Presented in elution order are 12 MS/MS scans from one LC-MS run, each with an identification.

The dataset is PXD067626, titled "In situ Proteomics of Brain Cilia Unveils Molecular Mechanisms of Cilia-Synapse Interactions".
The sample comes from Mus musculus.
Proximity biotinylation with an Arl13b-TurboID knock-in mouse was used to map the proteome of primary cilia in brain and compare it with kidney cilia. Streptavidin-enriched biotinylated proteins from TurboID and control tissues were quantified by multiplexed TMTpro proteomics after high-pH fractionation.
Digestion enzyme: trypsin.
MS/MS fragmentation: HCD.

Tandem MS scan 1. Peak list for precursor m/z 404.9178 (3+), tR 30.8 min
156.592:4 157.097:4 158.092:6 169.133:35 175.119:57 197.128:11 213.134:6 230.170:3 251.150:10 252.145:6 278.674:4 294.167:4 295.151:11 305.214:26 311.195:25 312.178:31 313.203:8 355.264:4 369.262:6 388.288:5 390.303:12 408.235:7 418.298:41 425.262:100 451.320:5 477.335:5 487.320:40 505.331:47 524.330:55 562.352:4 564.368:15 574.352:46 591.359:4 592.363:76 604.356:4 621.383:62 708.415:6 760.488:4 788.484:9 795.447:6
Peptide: [+304.2071]-LSSPVLHR - secure
Calculated monoisotopic mass: 1211.7311 Da | Mass error: +0.4 ppm | Share of listed intensity explained: 94% | Backbone bonds with an ion: 7 of 7
Peak identities:
175.119 → y1+
312.178 → y2+
156.592 → y2++
425.262 → y3+
213.134 → y3++
524.330 → y4+
621.383 → y5+
311.195 → y5++
708.415 → y6+
795.447 → y7+
418.298 → b1+
505.331 → b2+
592.363 → b3+
788.484 → b5+
158.092 → y1-NH3+
294.167 → y2-H2O+
295.151 → y2-NH3+
408.235 → y3-NH3+
604.356 → y5-NH3+
487.320 → b2-H2O+
574.352 → b3-H2O+
390.303 → a1+
477.335 → a2+
564.368 → a3+
760.488 → a5+
169.133 → int(PV-CO)
197.128 → int(PV)
251.150 → int(LH)
305.214 → tag ion

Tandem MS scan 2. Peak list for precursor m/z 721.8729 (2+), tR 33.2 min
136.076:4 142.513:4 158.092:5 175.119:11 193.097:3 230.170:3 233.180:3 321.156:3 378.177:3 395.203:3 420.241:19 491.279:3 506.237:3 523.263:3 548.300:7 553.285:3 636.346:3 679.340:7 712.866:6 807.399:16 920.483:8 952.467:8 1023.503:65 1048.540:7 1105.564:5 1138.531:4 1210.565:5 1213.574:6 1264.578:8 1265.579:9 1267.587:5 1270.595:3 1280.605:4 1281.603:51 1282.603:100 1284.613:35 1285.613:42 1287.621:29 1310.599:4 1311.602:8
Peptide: [+304.2071]-DAGMQLQGYR - secure
Calculated monoisotopic mass: 1441.7308 Da | Mass error: +0.3 ppm | Share of listed intensity explained: 36% | Backbone bonds with an ion: 9 of 9
Peak identities:
175.119 → y1+
395.203 → y3+
523.263 → y4+
636.346 → y5+
952.467 → y8+
1023.503 → y9+
420.241 → b1+
491.279 → b2+
548.300 → b3+
679.340 → b4+
807.399 → b5+
920.483 → b6+
1048.540 → b7+
1105.564 → b8+
158.092 → y1-NH3+
321.156 → y2-NH3+
378.177 → y3-NH3+
506.237 → y4-NH3+
712.866 → precursor-H2O++
136.076 → imm. Y

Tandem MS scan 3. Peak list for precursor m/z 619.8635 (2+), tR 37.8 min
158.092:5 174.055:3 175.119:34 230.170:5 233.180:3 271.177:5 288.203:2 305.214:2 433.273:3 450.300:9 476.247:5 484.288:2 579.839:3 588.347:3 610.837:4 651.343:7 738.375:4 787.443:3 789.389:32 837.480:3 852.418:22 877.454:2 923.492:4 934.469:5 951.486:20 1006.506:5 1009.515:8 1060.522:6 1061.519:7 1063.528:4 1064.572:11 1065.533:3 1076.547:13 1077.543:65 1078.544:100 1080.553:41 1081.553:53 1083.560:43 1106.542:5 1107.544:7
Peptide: [+304.2071]-FAVNTINR - probable or [+304.2071]-FAVNTNIR - outside chance
Calculated monoisotopic mass: 1237.7104 Da | Mass error: +1.7 ppm | Share of listed intensity explained: 8% | Backbone bonds with an ion: 3 of 7
Peak identities for the leading candidate:
175.119 → y1+
787.443 → y7+
837.480 → b5+
158.092 → y1-NH3+
305.214 → tag ion

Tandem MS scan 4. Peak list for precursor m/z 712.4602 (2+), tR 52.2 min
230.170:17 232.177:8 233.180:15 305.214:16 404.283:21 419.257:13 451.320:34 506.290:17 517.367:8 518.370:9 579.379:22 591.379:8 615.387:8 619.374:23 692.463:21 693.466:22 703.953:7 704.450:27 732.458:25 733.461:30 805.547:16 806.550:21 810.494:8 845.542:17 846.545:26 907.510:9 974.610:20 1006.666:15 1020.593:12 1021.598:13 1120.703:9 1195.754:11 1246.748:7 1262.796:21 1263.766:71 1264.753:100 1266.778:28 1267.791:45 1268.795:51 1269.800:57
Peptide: [+304.2071]-NSILLQK[+304.2071] - secure
Calculated monoisotopic mass: 1422.9055 Da | Mass error: +0.2 ppm | Share of listed intensity explained: 24% | Backbone bonds with an ion: 6 of 6
Peak identities:
451.320 → y1+
579.379 → y2+
692.463 → y3+
805.547 → y4+
419.257 → b1+
506.290 → b2+
619.374 → b3+
732.458 → b4+
845.542 → b5+
591.379 → a3+
703.953 → precursor-NH3++
305.214 → tag ion

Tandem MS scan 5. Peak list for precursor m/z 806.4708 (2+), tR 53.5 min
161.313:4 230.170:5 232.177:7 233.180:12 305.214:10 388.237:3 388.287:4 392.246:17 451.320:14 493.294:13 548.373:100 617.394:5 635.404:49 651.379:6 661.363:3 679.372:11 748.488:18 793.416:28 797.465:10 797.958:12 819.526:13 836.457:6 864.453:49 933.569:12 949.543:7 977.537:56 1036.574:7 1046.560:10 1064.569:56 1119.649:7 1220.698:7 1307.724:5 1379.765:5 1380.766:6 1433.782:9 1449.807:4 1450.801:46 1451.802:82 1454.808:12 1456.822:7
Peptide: [+304.2071]-STWNALSPK[+304.2071] - secure
Calculated monoisotopic mass: 1610.9277 Da | Mass error: -0.4 ppm | Share of listed intensity explained: 71% | Backbone bonds with an ion: 8 of 8
Peak identities:
451.320 → y1+
548.373 → y2+
635.404 → y3+
748.488 → y4+
819.526 → y5+
933.569 → y6+
1119.649 → y7+
1220.698 → y8+
392.246 → b1+
493.294 → b2+
679.372 → b3+
793.416 → b4+
864.453 → b5+
977.537 → b6+
1064.569 → b7+
617.394 → y3-H2O+
661.363 → b3-H2O+
1046.560 → b7-H2O+
651.379 → a3+
836.457 → a5+
949.543 → a6+
1036.574 → a7+
797.465 → precursor-H2O++
797.958 → precursor-NH3++
305.214 → tag ion

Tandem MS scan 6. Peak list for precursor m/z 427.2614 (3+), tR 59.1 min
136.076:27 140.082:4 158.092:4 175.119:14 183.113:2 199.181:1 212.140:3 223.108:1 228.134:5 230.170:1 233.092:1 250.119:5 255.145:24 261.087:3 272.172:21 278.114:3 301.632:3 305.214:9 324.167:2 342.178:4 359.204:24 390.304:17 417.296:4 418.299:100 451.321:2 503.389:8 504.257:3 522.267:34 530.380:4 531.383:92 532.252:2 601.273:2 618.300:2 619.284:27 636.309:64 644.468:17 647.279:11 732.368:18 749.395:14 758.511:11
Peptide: [+304.2071]-LILNYSPR - secure
Calculated monoisotopic mass: 1278.7621 Da | Mass error: +0.2 ppm | Share of listed intensity explained: 92% | Backbone bonds with an ion: 7 of 7
Peak identities:
175.119 → y1+
272.172 → y2+
359.204 → y3+
522.267 → y4+
636.309 → y5+
749.395 → y6+
418.299 → b1+
531.383 → b2+
644.468 → b3+
758.511 → b4+
158.092 → y1-NH3+
255.145 → y2-NH3+
342.178 → y3-NH3+
504.257 → y4-H2O+
618.300 → y5-H2O+
619.284 → y5-NH3+
732.368 → y6-NH3+
390.304 → a1+
503.389 → a2+
228.134 → int(LN)
250.119 → int(NY-CO)
278.114 → int(NY)
136.076 → imm. Y
305.214 → tag ion

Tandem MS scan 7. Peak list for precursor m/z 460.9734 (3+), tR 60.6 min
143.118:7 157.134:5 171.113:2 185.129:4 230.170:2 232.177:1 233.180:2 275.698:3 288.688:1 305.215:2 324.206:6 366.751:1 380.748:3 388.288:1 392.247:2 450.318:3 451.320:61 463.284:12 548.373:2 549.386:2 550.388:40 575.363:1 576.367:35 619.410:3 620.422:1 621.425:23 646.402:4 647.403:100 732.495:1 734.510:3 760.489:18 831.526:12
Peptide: [+304.2071]-SALALAVK[+304.2071] - secure
Calculated monoisotopic mass: 1379.8997 Da | Mass error: -1.0 ppm | Share of listed intensity explained: 92% | Backbone bonds with an ion: 7 of 7
Peak identities:
451.320 → y1+
550.388 → y2+
275.698 → y2++
621.425 → y3+
734.510 → y4+
392.247 → b1+
463.284 → b2+
576.367 → b3+
647.403 → b4+
760.489 → b5+
831.526 → b6+
548.373 → a3+
619.410 → a4+
732.495 → a5+
143.118 → int(AV-CO)
157.134 → int(AL-CO)
171.113 → int(AV)
185.129 → int(AL)
305.215 → tag ion

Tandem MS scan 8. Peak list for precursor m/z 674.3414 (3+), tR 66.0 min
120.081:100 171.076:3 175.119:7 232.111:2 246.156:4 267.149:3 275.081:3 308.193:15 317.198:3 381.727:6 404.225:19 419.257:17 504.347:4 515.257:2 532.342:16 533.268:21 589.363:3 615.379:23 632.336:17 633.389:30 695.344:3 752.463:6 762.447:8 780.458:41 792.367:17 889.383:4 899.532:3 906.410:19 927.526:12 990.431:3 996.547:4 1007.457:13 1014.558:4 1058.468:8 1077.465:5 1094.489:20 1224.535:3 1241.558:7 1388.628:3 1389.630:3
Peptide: [+304.2071]-NITFFSTNC[+57.0215]VEGTAR - secure
Calculated monoisotopic mass: 2020.0009 Da | Mass error: +0.7 ppm | Share of listed intensity explained: 91% | Backbone bonds with an ion: 13 of 14
Peak identities:
175.119 → y1+
246.156 → y2+
404.225 → y4+
533.268 → y5+
632.336 → y6+
792.367 → y7+
906.410 → y8+
1007.457 → y9+
1094.489 → y10+
1241.558 → y11+
1388.628 → y12+
419.257 → b1+
532.342 → b2+
633.389 → b3+
780.458 → b4+
927.526 → b5+
1014.558 → b6+
515.257 → y5-H2O+
889.383 → y8-NH3+
990.431 → y9-NH3+
1077.465 → y10-NH3+
1224.535 → y11-NH3+
615.379 → b3-H2O+
762.447 → b4-H2O+
996.547 → b6-H2O+
504.347 → a2+
752.463 → a4+
899.532 → a5+
275.081 → int(NC[+57.0215])
120.081 → imm. F
1389.630 → y12+ isotope

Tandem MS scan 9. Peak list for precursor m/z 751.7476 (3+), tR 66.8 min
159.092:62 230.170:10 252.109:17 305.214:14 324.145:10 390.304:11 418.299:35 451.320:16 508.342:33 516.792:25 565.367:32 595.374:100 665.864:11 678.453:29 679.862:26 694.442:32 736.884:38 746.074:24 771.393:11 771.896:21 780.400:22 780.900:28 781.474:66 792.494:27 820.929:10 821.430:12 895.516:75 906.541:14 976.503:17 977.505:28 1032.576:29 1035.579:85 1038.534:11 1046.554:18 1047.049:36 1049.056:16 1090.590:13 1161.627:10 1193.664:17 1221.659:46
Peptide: [+304.2071]-IFINNEWHNSVSGK[+304.2071] - secure
Calculated monoisotopic mass: 2252.2199 Da | Mass error: +0.5 ppm | Share of listed intensity explained: 85% | Backbone bonds with an ion: 13 of 13
Peak identities:
451.320 → y1+
508.342 → y2+
595.374 → y3+
694.442 → y4+
781.474 → y5+
895.516 → y6+
1032.576 → y7+
516.792 → y7++
418.299 → b1+
565.367 → b2+
678.453 → b3+
792.494 → b4+
906.541 → b5+
1035.579 → b6+
1221.659 → b7+
679.862 → b8++
736.884 → b9++
780.400 → b10++
771.393 → b10-H2O++
820.929 → b11-H2O++
390.304 → a1+
1193.664 → a7+
746.074 → precursor-NH3+++
252.109 → int(HN)
324.145 → int(WH)
159.092 → imm. W
305.214 → tag ion
771.896 → b10-H2O++ isotope
780.900 → b10++ isotope
821.430 → b11-H2O++ isotope

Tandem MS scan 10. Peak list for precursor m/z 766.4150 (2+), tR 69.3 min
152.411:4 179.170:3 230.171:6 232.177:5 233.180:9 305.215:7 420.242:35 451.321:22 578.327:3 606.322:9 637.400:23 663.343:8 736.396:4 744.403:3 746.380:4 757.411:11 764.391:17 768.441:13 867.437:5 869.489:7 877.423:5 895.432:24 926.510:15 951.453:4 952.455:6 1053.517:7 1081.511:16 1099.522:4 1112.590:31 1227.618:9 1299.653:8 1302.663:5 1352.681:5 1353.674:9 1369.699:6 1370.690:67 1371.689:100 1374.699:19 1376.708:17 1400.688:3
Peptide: [+304.2071]-DWGTMWK[+304.2071] - secure
Calculated monoisotopic mass: 1530.8150 Da | Mass error: +0.3 ppm | Share of listed intensity explained: 48% | Backbone bonds with an ion: 6 of 6
Peak identities:
451.321 → y1+
637.400 → y2+
768.441 → y3+
869.489 → y4+
926.510 → y5+
1112.590 → y6+
420.242 → b1+
606.322 → b2+
663.343 → b3+
764.391 → b4+
895.432 → b5+
1081.511 → b6+
746.380 → b4-H2O+
877.423 → b5-H2O+
578.327 → a2+
736.396 → a4+
867.437 → a5+
1053.517 → a6+
757.411 → precursor-H2O++
305.215 → tag ion

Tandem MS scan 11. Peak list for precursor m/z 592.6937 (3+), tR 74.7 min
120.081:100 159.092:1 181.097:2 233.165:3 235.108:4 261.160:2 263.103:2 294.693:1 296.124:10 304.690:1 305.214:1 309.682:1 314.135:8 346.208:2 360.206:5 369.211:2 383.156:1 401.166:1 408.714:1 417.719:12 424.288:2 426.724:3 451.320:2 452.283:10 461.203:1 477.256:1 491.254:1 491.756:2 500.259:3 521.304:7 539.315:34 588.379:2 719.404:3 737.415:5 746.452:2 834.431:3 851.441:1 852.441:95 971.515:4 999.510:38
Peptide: [+304.2071]-WVGVLSELHK[+304.2071] - probable
Calculated monoisotopic mass: 1775.0591 Da | Mass error: +0.1 ppm | Share of listed intensity explained: 3% | Backbone bonds with an ion: 3 of 9
Peak identities:
451.320 → y1+
588.379 → y2+
294.693 → y2++
746.452 → b4+
159.092 → imm. W
305.214 → tag ion

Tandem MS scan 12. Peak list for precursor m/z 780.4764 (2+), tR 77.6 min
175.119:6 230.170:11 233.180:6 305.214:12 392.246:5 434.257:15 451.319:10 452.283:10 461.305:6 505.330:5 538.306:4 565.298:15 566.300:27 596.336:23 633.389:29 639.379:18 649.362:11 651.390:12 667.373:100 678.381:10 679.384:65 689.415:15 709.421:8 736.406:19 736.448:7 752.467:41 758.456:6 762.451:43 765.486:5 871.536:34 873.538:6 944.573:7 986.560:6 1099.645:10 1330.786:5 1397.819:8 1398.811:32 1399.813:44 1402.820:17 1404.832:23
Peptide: [+304.2071]-GVIDLAALGITGR - probable
Calculated monoisotopic mass: 1558.9367 Da | Mass error: +1.0 ppm | Share of listed intensity explained: 15% | Backbone bonds with an ion: 7 of 12
Peak identities:
175.119 → y1+
758.456 → y8+
871.536 → y9+
986.560 → y10+
1099.645 → y11+
461.305 → b2+
689.415 → b4+
873.538 → b6+
944.573 → b7+
305.214 → tag ion